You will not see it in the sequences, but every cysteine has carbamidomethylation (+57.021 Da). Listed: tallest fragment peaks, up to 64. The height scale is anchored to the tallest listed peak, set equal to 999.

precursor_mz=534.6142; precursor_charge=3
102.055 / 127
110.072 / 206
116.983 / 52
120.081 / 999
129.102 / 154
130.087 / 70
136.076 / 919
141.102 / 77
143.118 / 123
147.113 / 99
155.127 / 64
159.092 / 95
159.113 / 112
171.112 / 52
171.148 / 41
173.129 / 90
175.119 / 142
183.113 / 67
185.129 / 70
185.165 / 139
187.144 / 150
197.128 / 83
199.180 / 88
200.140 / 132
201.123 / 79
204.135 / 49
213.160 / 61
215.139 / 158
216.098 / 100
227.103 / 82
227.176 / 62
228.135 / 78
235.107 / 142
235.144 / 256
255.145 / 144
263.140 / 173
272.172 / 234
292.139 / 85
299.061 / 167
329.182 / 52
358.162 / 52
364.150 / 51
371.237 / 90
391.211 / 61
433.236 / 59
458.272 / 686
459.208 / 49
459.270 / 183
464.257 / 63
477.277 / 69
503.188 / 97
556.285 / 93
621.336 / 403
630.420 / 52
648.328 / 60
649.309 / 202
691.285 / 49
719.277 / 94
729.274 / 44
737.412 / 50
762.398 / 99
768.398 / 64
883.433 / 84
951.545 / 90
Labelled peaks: y1 = 175.119, y2 = 272.172, y3 = 371.237, y4 = 458.272, y5 = 621.336, y6 = 768.398, y7 = 883.433, b2 = 263.140, b4 = 477.277, y2-NH3 = 255.145, a2 = 235.144, int(VI-CO) = 185.165, int(IT-CO) = 187.144, int(VP) = 197.128, int(VI) = 213.160, int(IT) = 215.139, int(IED) = 358.162, int(TIED) = 459.208, Imm-E = 102.055, Imm-F = 120.081, Imm-Y = 136.076
Top candidate: YVITIEDFYSVPR
Estimated confidence: almost certain
PTMs: none
Elemental formula: C76H112N16O22
Share of listed intensity explained: 57%
Protein: Ubiquitin carboxyl-terminal hydrolase 24 (USP24, Q9UPU5)
Residues: 934-946

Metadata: Organism of origin: Homo sapiens. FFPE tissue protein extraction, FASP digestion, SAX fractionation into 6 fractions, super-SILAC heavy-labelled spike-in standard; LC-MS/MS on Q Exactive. The sample: material: prostate tissue, FFPE radical prostatectomy; extract: whole cell protein extract, FASP digest; method: super-SILAC spike-in, SAX fractionation, Q Exactive. Proteins were digested with trypsin. Peptides were fragmented with HCD.